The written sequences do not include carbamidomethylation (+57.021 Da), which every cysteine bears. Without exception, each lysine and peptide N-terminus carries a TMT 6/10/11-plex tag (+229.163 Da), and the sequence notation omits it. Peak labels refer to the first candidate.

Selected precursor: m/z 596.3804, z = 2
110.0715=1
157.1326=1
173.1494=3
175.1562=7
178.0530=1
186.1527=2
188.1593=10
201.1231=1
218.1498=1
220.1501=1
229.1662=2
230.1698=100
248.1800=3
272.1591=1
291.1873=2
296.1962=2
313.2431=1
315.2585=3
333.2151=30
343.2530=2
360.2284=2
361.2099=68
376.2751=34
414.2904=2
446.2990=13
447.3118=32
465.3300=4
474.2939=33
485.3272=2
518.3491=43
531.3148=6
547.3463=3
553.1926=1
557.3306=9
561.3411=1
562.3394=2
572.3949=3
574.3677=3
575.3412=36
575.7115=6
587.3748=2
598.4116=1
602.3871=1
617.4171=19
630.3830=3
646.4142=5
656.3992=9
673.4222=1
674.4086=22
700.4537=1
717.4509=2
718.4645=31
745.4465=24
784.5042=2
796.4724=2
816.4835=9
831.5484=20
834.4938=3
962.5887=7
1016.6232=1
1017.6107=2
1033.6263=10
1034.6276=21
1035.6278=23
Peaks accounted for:
y1 +K 376.2751
y2 +A 447.3118
y3 +A 518.3491
y4 +V 617.4171
y5 +T 718.4645
y6 +I 831.5484
b1 +M 361.2099
b2 +I 474.2939
b3 +T 575.3412
b4 +V 674.4086
b5 +A 745.4465
b6 +A 816.4835
y5-H2O 700.4537
b3-H2O 557.3306
b4-H2O 656.3992
a1 333.2151
a2 446.2990
a3 547.3463
a4 646.4142
a5 717.4509
precursor-H2O++ 587.3748
TV internal 201.1231
TVA internal 272.1591
whole tag 230.1698
Candidate: MITVAAK [very likely] or MLTVAAK [long shot]
The sequence fits with Ile and with Leu.
Modifications: only the fixed ones | Theoretical neutral mass: 1190.7463 Da | Share of listed intensity explained: 78% | Backbone bonds with an ion: 6 of 6 | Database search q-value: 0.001 | Measured neutral mass: 1190.746 Da | Order taken from the database: none

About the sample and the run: Digestion of the proteins employed trypsin.